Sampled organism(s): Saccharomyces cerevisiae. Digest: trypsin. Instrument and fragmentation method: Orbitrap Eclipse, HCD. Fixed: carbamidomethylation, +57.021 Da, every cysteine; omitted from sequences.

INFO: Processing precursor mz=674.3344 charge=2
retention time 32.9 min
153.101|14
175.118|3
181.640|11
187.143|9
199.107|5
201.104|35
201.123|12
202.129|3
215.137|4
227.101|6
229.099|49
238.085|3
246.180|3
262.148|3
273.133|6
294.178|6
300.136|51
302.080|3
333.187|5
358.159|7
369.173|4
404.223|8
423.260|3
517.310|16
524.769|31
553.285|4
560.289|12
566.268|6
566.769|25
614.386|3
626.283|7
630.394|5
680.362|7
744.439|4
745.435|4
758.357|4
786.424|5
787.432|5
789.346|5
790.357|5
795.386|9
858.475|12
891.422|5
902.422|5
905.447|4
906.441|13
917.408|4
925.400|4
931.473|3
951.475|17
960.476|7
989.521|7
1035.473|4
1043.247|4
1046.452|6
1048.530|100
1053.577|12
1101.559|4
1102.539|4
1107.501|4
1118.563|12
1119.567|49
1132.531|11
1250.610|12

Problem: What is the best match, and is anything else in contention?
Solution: PMAPGVDQEYLK
Match confidence: almost certain, 99%

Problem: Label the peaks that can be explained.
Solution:
423.260	y3 +YLK
680.362	y5 +QE
795.386	y6 +D
951.475	y8 +GV
1048.530	y9 +P
524.769	y9 2+
1119.567	y10 +A
560.289	y10 2+
1250.610	y11 +M
229.099	b2 +PM
300.136	b3 +A
553.285	b6 +PGV
925.400	b9 +DQE
1101.559	y10-H2O
1102.539	y10-NH3
201.104	a2

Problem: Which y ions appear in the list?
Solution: y3, y5, y6, y8, y9, y10 and y11.

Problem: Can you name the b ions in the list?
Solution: b2, b3, b6 and b9.

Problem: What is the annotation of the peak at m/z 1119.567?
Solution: The peak at m/z 1119.567 is y10: the last 10 residues (APGVDQEYLK), charge 1+.